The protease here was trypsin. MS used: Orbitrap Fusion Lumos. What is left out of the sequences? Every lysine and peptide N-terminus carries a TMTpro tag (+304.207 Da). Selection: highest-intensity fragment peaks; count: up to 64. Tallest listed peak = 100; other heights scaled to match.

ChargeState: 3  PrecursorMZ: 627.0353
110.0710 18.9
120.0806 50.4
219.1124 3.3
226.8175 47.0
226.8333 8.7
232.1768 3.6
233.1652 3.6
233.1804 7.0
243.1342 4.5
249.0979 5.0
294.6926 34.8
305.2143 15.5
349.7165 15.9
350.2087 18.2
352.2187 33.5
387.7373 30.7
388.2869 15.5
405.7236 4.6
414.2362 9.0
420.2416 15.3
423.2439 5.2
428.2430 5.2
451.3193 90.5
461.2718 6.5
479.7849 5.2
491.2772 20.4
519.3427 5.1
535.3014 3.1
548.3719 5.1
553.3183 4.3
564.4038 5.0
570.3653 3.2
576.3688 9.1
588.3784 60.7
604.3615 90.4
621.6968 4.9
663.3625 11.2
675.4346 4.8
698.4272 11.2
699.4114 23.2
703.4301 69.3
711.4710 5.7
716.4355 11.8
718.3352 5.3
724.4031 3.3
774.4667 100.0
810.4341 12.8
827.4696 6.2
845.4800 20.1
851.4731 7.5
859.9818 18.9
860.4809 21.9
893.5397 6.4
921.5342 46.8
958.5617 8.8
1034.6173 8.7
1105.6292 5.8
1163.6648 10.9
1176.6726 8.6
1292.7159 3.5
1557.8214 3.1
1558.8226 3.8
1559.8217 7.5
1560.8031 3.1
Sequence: DALVAFLEQHK - very strong, 99%
Elemental formula: C74[13C]14H141N17[15N]4O23 | Backbone bonds with an ion: 10 of 10 | Residues whose order the peaks leave open: none
Marked peaks:
y1 451.3193
y2 588.3784
y2 2+ 294.6926
y3 716.4355
y4 845.4800
y4 2+ 423.2439
y5 958.5617
y5 2+ 479.7849
y6 1105.6292
y6 2+ 553.3183
y7 1176.6726
b1 420.2416
b2 491.2772
b3 604.3615
b4 703.4301
b5 774.4667
b6 921.5342
b7 1034.6173
b8 1163.6648
y2-H2O 570.3653
y3-H2O 698.4272
y3-NH3 699.4114
y3-NH3 2+ 350.2087
y4-H2O 827.4696
y4-H2O 2+ 414.2362
a3 576.3688
a4 675.4346
a6 893.5397
int. AF 219.1124
int. LE 243.1342
imm H 110.0710
imm F 120.0806
tag ion 305.2143